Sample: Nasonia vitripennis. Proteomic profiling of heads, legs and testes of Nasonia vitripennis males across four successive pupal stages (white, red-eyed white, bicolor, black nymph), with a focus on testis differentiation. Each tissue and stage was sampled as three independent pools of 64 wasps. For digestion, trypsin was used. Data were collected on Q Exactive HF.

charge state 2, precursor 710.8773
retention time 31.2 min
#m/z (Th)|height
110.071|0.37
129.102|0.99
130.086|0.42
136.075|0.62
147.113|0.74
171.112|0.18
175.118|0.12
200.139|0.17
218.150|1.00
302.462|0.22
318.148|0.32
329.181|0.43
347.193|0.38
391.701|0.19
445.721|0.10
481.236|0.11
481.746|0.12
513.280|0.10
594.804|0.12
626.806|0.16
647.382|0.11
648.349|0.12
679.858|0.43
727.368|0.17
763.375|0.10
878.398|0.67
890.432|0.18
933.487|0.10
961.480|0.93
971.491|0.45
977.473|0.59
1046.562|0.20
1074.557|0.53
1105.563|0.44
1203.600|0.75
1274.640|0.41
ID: IRGEAEAYAIEAK
Assignment confidence: secure, 99%
Molecular formula: C62H101N17O21
Bond coverage: 6 of 12
Protein's organism: Nasonia vitripennis
Measured neutral mass: 1419.740 Da
Order taken from the database: I1-A7
Fragment assignments:
  129.102 y1-H2O
  130.086 y1-NH3
  136.075 imm(Y)
  147.113 y1
  200.139 y2-H2O
  218.150 y2
  329.181 y3-H2O
  347.193 y3
  445.721 b8++
  481.236 b9++
  727.368 b7
  890.432 b8
  961.480 b9
  1046.562 a10
  1074.557 b10
  1203.600 b11
  1274.640 b12
Likely co-fragmented peptide: AVM[Oxidation]KVDDIVC[Carbamidomethyl]TR (2+), giving b2 171.112, y1 175.118, b3 318.148, y5 648.349, y6 763.375, y7 878.398, y8 977.473, y9 1105.563